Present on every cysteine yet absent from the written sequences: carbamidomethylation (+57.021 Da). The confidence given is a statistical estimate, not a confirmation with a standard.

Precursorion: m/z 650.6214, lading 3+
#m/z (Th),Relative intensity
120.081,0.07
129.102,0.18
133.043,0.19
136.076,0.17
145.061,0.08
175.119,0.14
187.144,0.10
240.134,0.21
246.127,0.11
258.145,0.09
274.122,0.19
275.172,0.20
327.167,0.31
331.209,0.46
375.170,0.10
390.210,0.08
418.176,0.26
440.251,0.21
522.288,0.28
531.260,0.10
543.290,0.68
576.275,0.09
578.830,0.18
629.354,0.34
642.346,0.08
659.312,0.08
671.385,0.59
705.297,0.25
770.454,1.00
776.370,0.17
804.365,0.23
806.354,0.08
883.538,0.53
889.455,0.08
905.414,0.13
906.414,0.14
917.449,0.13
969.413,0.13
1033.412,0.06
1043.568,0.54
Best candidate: no peptide assigned
Measured neutral mass: 1948.842 Da

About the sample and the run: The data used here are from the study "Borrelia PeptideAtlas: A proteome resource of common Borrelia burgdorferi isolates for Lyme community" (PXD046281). Species of origin: Borreliella burgdorferi. Experimental condition: run type: fraction series; strain: B31-5A4; extract: total proteome, high pH reversed-phase fractionation; fraction: fraction 5.